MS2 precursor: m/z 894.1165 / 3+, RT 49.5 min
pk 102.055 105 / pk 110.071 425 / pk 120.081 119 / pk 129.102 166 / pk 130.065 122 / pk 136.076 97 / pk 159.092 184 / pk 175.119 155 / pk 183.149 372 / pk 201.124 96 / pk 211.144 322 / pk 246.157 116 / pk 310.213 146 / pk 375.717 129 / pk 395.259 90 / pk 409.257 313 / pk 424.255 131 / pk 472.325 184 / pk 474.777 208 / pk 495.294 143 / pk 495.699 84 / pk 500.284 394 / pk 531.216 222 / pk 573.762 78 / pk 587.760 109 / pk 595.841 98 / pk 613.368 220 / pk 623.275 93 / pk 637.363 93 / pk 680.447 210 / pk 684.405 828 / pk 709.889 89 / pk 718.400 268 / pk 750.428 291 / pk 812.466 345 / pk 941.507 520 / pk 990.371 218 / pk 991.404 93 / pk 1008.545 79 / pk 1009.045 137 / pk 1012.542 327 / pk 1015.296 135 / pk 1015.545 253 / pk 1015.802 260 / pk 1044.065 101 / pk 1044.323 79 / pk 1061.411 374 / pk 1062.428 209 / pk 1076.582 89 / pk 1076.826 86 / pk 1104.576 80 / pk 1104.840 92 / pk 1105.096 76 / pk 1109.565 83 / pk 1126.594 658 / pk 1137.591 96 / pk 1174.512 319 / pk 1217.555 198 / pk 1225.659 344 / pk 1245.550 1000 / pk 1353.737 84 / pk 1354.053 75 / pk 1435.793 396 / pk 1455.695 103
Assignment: ECRNWWDALAPIVNAEQPDLIAR (secure, 99%)
Modifications: none; Molecular formula: C119H182N34O35S; Precursor mass error: +1.8 ppm; Bond coverage: 13 of 22; From protein: Prepilin-type N-terminal cleavage/methylation domain-containing protein (Amuc_0563, B2UPC3); Position in protein: 84-106; Species: Akkermansia muciniphila; Residues the ladder does not order: E1-D7, P11-I12, P18-D19
Fragment matches:
  175.119 y1+
  246.157 y2+
  472.325 y4+
  684.405 y6+
  812.466 y7+
  941.507 y8+
  1012.542 y9+
  1126.594 y10+
  1225.659 y11+
  1435.793 y13+
  718.400 y13++
  495.699 b7++
  531.216 b8++
  1174.512 b9+
  587.760 b9++
  1245.550 b10+
  623.275 b10++
  1455.695 b12+
  1109.565 y10-NH3+
  709.889 y13-NH3++
  1137.591 y20-H2O++
  102.055 a1+
  1217.555 a10+
  183.149 internal-PI-CO
  211.144 internal-PI
  310.213 internal-PIV
  424.255 internal-PIVN
  495.294 internal-PIVNA
  159.092 imm. W

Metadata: Sample source (organism): Akkermansia muciniphila ATCC BAA-835. Protein digestion was performed with trypsin. Fragmentation: HCD; instrument: Orbitrap Exploris 480.